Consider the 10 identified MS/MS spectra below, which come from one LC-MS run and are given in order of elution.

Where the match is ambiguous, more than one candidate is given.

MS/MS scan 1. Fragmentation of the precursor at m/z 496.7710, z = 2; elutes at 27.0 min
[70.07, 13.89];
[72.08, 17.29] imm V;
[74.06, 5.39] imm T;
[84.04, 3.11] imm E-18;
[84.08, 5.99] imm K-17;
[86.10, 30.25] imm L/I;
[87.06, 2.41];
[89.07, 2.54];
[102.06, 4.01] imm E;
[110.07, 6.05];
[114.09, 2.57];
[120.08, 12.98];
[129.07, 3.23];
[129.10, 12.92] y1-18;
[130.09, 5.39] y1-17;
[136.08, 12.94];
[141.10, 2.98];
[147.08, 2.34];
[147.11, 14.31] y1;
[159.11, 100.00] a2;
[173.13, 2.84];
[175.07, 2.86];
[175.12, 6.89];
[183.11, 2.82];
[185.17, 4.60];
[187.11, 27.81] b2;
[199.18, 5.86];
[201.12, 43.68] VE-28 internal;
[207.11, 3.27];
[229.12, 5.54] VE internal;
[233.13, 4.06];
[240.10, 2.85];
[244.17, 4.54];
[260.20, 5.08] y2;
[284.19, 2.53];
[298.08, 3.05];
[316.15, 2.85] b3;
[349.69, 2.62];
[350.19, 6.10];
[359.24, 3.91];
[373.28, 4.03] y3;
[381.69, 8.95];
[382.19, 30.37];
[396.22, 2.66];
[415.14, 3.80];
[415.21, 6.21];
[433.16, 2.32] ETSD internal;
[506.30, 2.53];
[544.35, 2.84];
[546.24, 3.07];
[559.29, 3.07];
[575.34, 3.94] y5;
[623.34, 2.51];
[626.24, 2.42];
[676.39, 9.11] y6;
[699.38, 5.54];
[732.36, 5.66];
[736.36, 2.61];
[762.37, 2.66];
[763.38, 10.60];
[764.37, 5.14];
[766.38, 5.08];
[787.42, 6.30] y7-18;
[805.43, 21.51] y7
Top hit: SVETSDLLK at M+1
Probability correct: 99%
Matched intensity: 59%; From protein: Diphosphomevalonate decarboxylase (PSYICH_LOCUS6226, A0A9P0GBX9); Position in protein: 203-211; Stretches of unproven order: S1-V2, S5-D6

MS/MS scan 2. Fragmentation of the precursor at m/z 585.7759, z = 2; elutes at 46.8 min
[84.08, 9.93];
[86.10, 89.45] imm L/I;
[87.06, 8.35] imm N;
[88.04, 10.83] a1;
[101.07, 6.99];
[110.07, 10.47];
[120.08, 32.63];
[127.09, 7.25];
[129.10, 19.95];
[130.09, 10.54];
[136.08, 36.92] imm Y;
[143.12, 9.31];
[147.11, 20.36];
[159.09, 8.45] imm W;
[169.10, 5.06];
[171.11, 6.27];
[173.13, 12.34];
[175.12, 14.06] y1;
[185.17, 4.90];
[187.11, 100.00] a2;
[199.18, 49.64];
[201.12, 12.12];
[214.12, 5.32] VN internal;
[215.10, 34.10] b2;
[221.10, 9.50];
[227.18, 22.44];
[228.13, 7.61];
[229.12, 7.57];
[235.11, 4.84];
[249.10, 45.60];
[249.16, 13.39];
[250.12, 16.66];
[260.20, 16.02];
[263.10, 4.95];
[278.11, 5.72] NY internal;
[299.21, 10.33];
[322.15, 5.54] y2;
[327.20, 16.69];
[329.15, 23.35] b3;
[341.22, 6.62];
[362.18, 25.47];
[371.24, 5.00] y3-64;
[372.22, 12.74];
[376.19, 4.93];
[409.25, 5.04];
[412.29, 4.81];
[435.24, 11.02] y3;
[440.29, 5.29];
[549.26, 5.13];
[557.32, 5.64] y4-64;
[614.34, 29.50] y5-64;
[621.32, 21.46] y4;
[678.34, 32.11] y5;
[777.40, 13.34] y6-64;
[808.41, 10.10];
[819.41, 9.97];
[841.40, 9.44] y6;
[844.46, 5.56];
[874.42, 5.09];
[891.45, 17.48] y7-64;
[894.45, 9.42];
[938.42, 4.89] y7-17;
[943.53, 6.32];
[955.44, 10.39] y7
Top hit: DVNYGWLM[Oxidation]R at M+1
Probability correct: 99%
Matched intensity: 50%; From protein: Cytochrome b (cob, A0A3G1GS70); Position in protein: 69-77; Stretches of unproven order: D1-V2

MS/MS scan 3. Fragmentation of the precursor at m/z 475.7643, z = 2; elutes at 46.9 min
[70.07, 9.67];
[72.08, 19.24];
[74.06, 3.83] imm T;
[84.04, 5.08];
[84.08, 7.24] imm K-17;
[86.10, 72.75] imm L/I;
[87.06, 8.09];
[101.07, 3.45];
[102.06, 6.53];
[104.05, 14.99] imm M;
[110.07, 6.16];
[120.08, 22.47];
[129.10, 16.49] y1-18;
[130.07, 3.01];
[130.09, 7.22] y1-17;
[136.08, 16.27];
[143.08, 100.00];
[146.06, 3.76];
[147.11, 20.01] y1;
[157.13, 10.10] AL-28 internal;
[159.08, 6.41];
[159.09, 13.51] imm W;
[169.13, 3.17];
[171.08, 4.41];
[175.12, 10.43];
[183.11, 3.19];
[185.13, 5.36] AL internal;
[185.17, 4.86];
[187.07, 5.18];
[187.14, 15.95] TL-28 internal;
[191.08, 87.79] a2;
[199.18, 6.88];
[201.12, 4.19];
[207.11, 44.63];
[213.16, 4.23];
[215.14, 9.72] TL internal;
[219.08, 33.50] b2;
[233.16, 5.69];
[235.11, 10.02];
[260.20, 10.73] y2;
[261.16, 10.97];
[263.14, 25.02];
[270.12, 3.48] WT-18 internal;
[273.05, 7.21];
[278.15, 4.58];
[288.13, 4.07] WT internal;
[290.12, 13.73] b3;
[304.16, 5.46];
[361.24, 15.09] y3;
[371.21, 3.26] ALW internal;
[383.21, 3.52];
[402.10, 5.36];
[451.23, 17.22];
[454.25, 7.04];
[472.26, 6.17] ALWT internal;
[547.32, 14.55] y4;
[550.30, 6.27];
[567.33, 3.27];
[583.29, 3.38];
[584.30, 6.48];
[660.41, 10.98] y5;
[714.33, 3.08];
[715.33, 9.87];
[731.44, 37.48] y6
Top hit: SMALWTLK at M+1
Probability correct: 99%
Matched intensity: 50%; From protein: RAVE complex protein Rav1 C-terminal domain-containing protein (PSYICH_LOCUS7139, A0A9P0CXE4); Position in protein: 1799-1806; Stretches of unproven order: S1-M2

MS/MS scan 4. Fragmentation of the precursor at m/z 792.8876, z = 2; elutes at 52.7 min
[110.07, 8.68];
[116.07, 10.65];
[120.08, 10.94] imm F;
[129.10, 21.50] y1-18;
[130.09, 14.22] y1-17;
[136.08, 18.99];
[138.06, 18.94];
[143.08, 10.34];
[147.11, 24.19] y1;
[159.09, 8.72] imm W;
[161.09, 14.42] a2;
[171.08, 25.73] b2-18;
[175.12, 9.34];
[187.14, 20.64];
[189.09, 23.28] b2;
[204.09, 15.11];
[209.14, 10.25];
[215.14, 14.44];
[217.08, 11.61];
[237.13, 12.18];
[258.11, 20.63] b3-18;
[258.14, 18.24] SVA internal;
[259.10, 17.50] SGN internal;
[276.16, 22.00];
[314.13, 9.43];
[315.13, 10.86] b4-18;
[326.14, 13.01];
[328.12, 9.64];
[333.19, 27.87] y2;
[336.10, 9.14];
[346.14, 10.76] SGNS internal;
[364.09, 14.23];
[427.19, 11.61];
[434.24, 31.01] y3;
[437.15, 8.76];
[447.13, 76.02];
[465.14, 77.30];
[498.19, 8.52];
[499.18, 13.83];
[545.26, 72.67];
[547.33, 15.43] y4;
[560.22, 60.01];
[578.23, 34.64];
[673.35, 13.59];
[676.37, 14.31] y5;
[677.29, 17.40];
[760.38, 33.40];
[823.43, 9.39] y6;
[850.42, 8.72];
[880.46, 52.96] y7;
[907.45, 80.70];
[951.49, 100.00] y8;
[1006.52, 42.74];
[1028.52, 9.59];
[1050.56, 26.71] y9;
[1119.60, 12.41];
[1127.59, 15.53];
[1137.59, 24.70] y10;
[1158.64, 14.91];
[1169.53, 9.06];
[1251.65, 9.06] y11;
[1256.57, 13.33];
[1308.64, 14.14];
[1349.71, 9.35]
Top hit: STSGNSVAGFELTWK at M+1
Probability correct: 99%
Matched intensity: 37%; From protein: Cubilin (PSYICH_LOCUS4490, A0A9P0G9V9); Position in protein: 591-605; Stretches of unproven order: S1-T2, S3-G4

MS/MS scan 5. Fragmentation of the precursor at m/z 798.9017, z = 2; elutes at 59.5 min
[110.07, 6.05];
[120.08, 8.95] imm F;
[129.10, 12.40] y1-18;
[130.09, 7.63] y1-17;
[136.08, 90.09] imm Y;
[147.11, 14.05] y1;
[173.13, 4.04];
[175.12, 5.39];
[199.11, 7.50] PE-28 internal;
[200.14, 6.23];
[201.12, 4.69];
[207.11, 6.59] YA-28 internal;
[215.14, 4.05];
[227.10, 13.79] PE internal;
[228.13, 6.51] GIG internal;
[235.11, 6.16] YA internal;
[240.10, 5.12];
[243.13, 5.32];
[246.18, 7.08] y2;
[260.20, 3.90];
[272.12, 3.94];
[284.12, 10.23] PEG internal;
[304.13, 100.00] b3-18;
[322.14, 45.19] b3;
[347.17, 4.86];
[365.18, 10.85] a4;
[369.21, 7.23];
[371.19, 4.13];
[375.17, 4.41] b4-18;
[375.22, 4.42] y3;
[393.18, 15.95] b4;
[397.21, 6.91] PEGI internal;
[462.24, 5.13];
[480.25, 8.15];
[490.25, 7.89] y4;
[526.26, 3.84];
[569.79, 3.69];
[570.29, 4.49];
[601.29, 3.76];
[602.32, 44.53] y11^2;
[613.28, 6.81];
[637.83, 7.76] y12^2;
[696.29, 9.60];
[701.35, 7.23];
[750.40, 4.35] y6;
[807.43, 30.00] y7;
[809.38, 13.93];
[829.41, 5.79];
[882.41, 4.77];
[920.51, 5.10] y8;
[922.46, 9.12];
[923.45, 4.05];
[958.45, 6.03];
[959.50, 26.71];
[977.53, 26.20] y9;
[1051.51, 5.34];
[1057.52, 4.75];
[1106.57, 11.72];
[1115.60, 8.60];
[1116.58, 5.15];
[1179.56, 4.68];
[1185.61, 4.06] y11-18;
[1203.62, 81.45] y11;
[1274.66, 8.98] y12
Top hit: GTYAPEGIGFLDEVK at M+1
Probability correct: 99%
Matched intensity: 72%; From protein: Laminin subunit gamma-1 (PSYICH_LOCUS1094, A0A9P0G280); Position in protein: 651-665; Stretches of unproven order: G1-Y3, P5-E6, F10-L11

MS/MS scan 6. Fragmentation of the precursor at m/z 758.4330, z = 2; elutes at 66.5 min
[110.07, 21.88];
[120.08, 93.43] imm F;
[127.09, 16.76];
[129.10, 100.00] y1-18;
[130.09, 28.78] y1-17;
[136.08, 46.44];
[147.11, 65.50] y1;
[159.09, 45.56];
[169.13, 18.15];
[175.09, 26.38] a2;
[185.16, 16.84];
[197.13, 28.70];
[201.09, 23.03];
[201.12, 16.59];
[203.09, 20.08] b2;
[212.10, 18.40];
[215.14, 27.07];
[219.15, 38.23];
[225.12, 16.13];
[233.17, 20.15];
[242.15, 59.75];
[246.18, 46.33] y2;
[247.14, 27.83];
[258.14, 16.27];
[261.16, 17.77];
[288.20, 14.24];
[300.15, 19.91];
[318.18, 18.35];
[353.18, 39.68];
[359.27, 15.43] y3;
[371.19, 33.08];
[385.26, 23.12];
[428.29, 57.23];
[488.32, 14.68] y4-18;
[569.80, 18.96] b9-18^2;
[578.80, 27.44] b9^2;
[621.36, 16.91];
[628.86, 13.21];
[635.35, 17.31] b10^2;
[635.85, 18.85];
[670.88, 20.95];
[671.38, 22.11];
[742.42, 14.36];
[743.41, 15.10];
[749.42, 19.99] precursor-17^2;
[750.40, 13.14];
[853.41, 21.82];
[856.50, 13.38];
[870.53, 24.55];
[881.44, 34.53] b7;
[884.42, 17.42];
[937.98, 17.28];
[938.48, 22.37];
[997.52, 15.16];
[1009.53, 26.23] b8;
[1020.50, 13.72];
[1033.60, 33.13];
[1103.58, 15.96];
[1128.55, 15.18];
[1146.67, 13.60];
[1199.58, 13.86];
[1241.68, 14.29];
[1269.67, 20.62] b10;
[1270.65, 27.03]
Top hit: AMFDRLFKFLVK at M+1
Probability correct: 99%
Matched intensity: 34%; From protein: Myosin heavy chain, muscle (PSYICH_LOCUS1747, A0A9P0CBR1); Position in protein: 429-440; Stretches of unproven order: A1-M2, F3-F7

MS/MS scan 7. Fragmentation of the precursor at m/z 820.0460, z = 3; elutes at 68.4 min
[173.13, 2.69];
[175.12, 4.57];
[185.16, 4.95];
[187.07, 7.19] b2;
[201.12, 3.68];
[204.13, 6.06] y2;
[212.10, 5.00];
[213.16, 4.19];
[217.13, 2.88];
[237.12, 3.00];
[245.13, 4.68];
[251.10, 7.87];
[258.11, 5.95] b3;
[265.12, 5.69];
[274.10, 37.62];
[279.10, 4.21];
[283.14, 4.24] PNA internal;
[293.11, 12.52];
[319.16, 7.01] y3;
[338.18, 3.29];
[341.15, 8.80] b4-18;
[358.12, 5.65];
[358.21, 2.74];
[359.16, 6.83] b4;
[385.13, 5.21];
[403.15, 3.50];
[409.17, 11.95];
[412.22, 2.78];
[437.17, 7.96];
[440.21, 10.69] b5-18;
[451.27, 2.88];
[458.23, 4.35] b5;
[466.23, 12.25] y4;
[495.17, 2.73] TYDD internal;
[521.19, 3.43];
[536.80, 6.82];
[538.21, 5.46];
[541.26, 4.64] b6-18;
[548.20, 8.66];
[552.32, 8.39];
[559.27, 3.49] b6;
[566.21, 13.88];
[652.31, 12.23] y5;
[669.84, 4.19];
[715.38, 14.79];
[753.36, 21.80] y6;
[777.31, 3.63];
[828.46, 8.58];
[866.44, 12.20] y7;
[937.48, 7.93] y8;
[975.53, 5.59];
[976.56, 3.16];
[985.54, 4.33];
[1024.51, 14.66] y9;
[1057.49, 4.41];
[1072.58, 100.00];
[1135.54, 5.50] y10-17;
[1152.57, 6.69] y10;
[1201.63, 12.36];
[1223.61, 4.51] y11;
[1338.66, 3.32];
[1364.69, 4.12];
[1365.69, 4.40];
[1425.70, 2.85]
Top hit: GEATVTYDDPNAAQSAITWFDGK at M+1
Probability correct: 98%
Matched intensity: 31%; From protein: RNA-binding protein cabeza (PSYICH_LOCUS2957, A0A9P0CGZ2); Position in protein: 199-221; Stretches of unproven order: G1-E2, Y7-A12, G22-K23

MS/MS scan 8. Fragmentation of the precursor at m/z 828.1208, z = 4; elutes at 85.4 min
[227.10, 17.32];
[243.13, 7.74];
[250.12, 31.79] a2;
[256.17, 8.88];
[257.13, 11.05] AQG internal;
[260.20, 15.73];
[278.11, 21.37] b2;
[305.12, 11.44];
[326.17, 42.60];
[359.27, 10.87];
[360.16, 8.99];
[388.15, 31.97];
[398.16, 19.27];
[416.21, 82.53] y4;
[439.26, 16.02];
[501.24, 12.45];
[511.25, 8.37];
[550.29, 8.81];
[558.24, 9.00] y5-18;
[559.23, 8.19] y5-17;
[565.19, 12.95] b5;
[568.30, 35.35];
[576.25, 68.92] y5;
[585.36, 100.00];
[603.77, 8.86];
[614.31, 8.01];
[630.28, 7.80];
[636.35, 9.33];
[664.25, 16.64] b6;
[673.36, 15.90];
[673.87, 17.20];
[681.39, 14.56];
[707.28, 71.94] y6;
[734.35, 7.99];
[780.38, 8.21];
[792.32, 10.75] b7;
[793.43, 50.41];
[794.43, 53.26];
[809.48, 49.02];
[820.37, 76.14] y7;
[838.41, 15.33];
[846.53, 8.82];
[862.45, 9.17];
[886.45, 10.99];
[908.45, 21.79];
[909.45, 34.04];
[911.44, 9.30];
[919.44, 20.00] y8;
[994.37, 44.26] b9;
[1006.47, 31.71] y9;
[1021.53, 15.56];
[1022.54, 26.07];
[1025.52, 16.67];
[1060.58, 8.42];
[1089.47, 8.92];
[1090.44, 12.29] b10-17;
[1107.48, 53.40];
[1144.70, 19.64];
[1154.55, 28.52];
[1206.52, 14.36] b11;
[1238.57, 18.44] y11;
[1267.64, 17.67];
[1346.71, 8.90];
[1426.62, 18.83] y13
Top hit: NYDGDVQSDIVAQGYGSLGMMTSVLMC[Carbamidomethyl]PDGK at M+1
Probability correct: 90%
Matched intensity: 39%; From protein: Isocitrate dehydrogenase [NADP] (PSYICH_LOCUS5210, A0A9P0CM69); Position in protein: 303-333; Stretches of unproven order: N1-Y2, D3-D5, S8-D9, I10-V11, A12-L18, G19-M20, M21-T22, P28-K31

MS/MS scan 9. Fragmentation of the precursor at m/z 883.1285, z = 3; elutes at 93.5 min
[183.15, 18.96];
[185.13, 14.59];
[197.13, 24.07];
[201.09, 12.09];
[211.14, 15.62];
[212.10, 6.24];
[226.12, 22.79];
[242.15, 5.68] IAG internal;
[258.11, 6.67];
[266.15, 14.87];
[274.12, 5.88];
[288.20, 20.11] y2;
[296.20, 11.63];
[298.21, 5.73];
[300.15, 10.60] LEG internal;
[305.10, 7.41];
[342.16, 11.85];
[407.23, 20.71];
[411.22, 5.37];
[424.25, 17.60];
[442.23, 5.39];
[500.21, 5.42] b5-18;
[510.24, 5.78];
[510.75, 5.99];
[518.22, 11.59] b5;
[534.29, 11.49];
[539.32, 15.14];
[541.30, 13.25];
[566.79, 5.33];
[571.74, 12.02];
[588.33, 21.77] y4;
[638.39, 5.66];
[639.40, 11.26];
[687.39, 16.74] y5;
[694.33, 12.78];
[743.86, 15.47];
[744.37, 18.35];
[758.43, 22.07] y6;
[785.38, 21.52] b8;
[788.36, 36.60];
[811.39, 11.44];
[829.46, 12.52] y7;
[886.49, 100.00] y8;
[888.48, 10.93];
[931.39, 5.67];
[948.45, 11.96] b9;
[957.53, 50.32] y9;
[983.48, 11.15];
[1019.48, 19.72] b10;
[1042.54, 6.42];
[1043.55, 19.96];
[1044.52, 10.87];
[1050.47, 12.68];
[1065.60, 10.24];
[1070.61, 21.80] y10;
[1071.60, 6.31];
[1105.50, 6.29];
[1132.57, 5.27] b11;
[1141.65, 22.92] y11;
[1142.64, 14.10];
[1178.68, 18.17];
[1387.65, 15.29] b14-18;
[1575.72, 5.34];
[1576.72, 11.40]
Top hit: FGPDTPAVYALEGSVAIAGAAVNWLR at M+2
Probability correct: 99%
Matched intensity: 41%; From protein: Probable glycerol kinase (PSYICH_LOCUS7912, A0A9P0CYW9); Position in protein: 303-328; Stretches of unproven order: F1-T5, P6-V8, E12-V15, N23-W24, L25-R26

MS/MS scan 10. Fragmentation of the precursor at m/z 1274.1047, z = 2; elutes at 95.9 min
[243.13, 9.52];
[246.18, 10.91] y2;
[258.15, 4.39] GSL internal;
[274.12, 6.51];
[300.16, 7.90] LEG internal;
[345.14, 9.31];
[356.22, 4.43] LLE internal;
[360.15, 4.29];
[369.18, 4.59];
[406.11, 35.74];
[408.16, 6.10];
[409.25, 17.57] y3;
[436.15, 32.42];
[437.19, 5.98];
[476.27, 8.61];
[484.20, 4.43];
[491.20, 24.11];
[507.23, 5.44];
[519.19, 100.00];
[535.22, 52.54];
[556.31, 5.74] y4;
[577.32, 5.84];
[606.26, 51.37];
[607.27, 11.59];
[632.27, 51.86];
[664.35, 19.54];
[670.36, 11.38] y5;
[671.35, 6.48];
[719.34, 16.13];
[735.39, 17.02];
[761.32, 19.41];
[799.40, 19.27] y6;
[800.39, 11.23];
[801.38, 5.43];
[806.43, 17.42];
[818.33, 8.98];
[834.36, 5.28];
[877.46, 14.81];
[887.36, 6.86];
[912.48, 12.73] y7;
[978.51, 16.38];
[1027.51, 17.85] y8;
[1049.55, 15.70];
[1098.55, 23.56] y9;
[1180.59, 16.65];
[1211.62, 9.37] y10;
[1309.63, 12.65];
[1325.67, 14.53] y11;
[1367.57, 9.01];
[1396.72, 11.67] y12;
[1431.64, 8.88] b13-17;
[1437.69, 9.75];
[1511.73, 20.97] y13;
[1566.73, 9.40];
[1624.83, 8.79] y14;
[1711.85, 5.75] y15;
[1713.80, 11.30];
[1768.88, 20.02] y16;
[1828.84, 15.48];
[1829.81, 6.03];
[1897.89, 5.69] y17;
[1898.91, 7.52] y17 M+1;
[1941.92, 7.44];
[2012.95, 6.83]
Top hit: C[Carbamidomethyl]DFLLEGSLDANLADIENFYVK at M+1
Probability correct: 99%
Matched intensity: 26%; From protein: Apolipophorin (PSYICH_LOCUS3168, A0A9P0CET2); Position in protein: 1908-1929; Stretches of unproven order: C1-L5, V21-K22

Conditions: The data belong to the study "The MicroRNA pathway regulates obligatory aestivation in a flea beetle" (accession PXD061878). Sample species: Psylliodes chrysocephalus. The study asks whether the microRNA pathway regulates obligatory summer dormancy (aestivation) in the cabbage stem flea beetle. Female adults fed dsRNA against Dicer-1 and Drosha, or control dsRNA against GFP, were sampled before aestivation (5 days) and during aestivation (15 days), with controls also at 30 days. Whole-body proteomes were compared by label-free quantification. Sample conditions: material: whole body, adult females (pool of 4). Proteins were digested with trypsin. Note that the data were acquired on Q Exactive with HCD fragmentation.